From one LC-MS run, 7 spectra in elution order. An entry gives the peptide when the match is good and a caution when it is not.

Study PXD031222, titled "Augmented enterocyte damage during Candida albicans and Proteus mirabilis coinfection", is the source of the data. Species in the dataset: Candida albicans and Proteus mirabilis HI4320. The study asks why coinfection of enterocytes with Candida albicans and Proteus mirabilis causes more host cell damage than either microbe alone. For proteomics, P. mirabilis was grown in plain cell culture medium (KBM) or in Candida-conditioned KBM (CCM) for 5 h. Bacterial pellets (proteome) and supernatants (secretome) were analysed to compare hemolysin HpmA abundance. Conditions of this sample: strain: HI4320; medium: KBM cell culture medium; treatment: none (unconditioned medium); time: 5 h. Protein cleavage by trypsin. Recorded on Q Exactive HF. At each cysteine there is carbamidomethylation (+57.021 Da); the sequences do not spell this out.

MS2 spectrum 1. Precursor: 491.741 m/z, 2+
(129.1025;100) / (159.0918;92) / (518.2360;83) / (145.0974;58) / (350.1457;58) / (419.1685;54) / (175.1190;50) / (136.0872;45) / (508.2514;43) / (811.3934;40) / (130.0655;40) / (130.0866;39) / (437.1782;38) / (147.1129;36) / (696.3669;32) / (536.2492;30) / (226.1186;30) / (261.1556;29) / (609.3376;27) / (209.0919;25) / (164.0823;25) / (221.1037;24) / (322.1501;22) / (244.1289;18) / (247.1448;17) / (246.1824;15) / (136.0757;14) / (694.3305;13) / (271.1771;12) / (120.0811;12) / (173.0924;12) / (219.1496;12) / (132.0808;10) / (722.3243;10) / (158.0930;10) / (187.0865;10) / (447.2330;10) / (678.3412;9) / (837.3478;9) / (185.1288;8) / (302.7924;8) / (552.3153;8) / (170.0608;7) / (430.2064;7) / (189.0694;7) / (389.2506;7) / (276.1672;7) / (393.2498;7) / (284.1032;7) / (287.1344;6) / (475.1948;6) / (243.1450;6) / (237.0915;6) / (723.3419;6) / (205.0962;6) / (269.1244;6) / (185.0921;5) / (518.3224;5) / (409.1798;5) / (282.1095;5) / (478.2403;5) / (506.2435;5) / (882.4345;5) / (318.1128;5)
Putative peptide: (+26)-HGESVWNK (90%)
Intensity explained: 57%
Backbone bonds with an ion: 7 of 7
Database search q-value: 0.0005
Interpreted peaks:
129.1025	y1-H2O
159.0918	imm. W
518.2360	b5-H2O
350.1457	b3
419.1685	b4-H2O
136.0872	a1
508.2514	a5
130.0866	y1-NH3
437.1782	b4
147.1129	y1
536.2492	b5
261.1556	y2
164.0823	b1
221.1037	b2
322.1501	a3
244.1289	y2-NH3
694.3305	a6
722.3243	b6
447.2330	y3
430.2064	y3-NH3
243.1450	y2-H2O
409.1798	a4

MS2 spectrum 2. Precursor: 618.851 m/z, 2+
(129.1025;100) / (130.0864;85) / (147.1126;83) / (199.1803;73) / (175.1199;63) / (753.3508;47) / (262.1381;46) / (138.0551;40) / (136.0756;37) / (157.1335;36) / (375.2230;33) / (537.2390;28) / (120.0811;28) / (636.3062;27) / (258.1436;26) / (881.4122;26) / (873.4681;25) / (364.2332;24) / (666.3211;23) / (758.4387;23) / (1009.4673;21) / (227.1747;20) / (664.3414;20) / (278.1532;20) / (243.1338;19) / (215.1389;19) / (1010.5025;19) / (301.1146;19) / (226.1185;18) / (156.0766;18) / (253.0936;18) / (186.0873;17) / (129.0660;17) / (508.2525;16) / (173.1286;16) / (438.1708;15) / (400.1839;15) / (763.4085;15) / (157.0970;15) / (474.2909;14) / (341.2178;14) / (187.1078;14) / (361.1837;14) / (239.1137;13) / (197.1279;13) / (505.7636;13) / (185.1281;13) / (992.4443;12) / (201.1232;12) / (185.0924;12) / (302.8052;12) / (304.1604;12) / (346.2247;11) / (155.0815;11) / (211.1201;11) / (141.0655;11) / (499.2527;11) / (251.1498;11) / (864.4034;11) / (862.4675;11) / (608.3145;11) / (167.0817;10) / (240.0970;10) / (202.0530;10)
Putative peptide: IIHN(deam)GQVVLDK (99%)
Intensity explained: 43%
Backbone bonds with an ion: 8 of 10
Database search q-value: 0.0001
Interpreted peaks:
129.1025	y1-H2O
130.0864	y1-NH3
147.1126	y1
199.1803	a2
262.1381	y2
375.2230	y3
873.4681	y8
364.2332	b3
758.4387	y7
227.1747	b2
664.3414	b6
301.1146	int. N(deam)GQ
438.1708	int. HN(deam)GQ
400.1839	int. N(deam)GQV
763.4085	b7
474.2909	y4
505.7636	y9 2+
346.2247	b3-H2O
862.4675	b8

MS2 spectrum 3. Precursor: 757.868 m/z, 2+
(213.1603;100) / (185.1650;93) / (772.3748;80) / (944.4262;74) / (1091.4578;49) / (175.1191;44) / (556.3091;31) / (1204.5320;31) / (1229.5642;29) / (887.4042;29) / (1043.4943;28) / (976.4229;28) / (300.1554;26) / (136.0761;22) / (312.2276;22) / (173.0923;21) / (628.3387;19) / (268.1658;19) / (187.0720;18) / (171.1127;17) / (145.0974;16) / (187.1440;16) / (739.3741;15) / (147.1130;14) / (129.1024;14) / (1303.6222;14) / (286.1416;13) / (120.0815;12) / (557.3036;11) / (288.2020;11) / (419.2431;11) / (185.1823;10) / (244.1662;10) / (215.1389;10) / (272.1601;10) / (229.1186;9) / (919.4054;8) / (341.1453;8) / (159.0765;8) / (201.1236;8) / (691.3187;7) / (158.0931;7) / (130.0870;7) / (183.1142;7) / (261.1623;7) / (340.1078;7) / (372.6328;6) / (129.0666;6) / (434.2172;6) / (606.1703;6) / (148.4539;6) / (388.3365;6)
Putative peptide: ATIGEVGN(deam)SEHMLR (99%)
Intensity explained: 41%
Backbone bonds with an ion: 10 of 13
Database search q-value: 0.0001
Interpreted peaks:
772.3748	y6
944.4262	y8
175.1191	y1
556.3091	y4
1229.5642	y11
887.4042	y7
1043.4943	y9
300.1554	int. IGE
173.0923	b2
268.1658	b3-H2O
145.0974	a2
286.1416	int. GEV
288.2020	y2
419.2431	y3
272.1601	int. TIG
158.0931	y1-NH3

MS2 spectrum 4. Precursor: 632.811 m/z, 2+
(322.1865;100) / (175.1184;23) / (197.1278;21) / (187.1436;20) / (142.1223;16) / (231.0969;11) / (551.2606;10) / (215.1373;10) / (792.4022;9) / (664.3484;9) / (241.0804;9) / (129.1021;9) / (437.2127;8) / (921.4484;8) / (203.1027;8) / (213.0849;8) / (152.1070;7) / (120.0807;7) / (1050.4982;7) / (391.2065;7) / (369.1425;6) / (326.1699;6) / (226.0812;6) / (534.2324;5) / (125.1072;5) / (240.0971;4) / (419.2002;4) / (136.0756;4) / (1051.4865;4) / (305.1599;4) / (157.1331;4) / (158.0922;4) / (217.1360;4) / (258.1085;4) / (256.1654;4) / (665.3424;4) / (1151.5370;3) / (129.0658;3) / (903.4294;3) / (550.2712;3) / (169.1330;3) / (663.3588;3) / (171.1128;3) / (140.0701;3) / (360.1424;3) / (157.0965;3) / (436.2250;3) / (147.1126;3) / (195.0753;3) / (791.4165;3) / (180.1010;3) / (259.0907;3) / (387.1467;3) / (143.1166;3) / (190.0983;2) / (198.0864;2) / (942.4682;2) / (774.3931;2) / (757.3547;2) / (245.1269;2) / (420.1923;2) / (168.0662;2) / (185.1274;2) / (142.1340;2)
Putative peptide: LTEEQLNN(deam)FR (99%)
Intensity explained: 64%
Backbone bonds with an ion: 9 of 9
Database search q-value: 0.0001
Interpreted peaks:
322.1865	y2
175.1184	y1
197.1278	b2-H2O
187.1436	a2
231.0969	int. TE
551.2606	y4
215.1373	b2
792.4022	y6
664.3484	y5
437.2127	y3
921.4484	y7
203.1027	int. TE-CO
120.0807	imm. F
1050.4982	y8
326.1699	b3-H2O
534.2324	y4-NH3
240.0971	int. EQ-H2O
305.1599	y2-NH3
158.0922	y1-NH3
258.1085	int. EQ
1151.5370	y9
903.4294	y7-H2O
360.1424	int. TEE
420.1923	y3-NH3

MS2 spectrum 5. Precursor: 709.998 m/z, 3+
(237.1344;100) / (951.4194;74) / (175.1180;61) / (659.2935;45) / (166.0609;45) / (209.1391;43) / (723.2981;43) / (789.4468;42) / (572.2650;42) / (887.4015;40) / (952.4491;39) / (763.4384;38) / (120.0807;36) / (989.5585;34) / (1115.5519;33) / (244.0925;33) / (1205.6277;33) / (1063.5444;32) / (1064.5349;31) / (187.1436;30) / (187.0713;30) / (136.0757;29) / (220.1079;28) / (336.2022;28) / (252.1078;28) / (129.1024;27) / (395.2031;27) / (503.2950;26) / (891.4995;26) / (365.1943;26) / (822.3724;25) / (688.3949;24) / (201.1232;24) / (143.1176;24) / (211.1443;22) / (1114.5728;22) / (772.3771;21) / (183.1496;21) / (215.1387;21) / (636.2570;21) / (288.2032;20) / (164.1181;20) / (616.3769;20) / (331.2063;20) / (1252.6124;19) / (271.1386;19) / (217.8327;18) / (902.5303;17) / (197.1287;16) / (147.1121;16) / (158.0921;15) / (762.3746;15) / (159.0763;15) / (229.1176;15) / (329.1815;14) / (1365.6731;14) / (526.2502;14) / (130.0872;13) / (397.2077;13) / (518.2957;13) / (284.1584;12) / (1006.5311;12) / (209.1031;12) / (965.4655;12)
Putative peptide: NHLN(deam)GEGVEIIDISPM(ox)GCR (60%); none of these (40%)
Interpreted peaks:
951.4194	b9
175.1180	y1
659.2935	y6-CH4SO
723.2981	b7
887.4015	y8-CH4SO
252.1078	b2
365.1943	b3
822.3724	b8
772.3771	y7-CH4SO
636.2570	y5
158.0921	y1-NH3

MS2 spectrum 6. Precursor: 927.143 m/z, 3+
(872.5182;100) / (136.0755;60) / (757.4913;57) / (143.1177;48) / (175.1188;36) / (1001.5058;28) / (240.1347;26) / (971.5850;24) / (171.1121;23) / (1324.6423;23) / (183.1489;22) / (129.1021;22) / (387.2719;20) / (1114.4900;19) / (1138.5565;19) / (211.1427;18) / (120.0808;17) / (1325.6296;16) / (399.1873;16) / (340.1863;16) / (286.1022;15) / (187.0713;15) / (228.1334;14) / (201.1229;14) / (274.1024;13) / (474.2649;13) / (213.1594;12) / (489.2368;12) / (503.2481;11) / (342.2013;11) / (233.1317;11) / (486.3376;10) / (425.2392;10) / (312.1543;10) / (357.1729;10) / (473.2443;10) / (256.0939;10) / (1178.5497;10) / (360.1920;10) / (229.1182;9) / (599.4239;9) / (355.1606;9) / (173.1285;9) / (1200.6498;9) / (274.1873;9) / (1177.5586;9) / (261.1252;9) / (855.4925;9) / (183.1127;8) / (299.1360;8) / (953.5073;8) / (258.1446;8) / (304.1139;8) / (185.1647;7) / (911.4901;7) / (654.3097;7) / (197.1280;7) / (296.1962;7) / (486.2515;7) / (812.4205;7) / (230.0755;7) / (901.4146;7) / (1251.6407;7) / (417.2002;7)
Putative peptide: AVGESVEKPIEYYDNNVN(deam)GTLVLVR (90%)
Intensity explained: 61%
Backbone bonds with an ion: 11 of 24
Interpreted peaks:
872.5182	y8
136.0755	imm. Y
757.4913	y7
143.1177	a2
175.1188	y1
240.1347	int. EK-H2O
971.5850	y9
171.1121	b2
183.1489	int. PI-CO
387.2719	y3
211.1427	int. PI
340.1863	int. PIE
187.0713	int. GE
228.1334	b3
201.1229	int. VE-CO
274.1024	int. GES
213.1594	int. LV
503.2481	int. PIEY
486.3376	y4
357.1729	b4
256.0939	int. GES-H2O
229.1182	int. VE
599.4239	y5
274.1873	y2
855.4925	y8-NH3
258.1446	int. EK
185.1647	int. LV-CO
654.3097	b7-H2O
230.0755	int. DN

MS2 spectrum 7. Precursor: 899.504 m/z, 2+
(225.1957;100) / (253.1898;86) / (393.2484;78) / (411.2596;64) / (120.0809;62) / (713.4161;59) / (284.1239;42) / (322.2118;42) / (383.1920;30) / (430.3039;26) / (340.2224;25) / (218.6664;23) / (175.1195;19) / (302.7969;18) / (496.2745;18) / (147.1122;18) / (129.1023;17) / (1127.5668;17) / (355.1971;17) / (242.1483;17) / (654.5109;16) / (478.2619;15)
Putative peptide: (+26)-ILSAFIGDEIPADVLAK (40%); none of these (60%)
Interpreted peaks:
225.1957	a2
253.1898	b2
393.2484	b4-H2O
411.2596	b4
120.0809	imm. F
713.4161	y7
284.1239	int. PAD
322.2118	b3-H2O
383.1920	int. PADV
430.3039	y4
340.2224	b3
496.2745	int. PADVL
147.1122	y1
129.1023	y1-H2O